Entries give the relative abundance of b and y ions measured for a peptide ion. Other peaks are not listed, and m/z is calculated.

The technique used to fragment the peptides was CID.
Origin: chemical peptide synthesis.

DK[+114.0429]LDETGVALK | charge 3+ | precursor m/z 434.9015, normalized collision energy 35
147.113 9 y1
215.655 4 y4++
236.132 3 b3++
244.166 12 y5++
260.197 10 y2
293.645 16 b4++
294.689 36 y6++
331.234 49 y3
358.172 65 b2
359.211 12 y7++
408.690 77 b6++
416.724 87 y8++
430.302 7 y4
471.256 22 b3
473.266 71 y9++
487.324 100 y5
522.254 49 b9++
578.796 13 b10++
586.283 36 b4
588.372 38 y6
594.335 19 y10++
715.326 13 b5
717.414 7 y7
816.373 4 b6
832.441 3 y8
873.395 3 b7

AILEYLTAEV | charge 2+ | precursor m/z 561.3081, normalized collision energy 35
185.128 4 b2
247.129 12 y2
298.213 5 b3
318.166 18 y3
419.214 79 y4
427.255 48 b4
532.298 100 y5
590.318 55 b5
695.361 48 y6
703.403 98 b6
804.450 22 b7
824.404 8 y7
875.487 18 b8
937.488 6 y8
1004.530 61 b9

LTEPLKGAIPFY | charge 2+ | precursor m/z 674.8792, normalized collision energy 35
329.150 3 y2
426.202 71 y3
510.808 5 b10++
539.286 3 y4
567.813 2 y10++
584.342 9 b11++
810.472 3 b8
923.556 100 b9
1005.577 9 y9
1134.619 2 y10
1167.677 3 b11

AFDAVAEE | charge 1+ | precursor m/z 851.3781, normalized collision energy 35
334.140 7 b3
405.177 7 b4
447.209 3 y4
504.245 28 b5
518.246 3 y5
575.282 27 b6
633.273 17 y6
704.325 100 b7
780.341 2 y7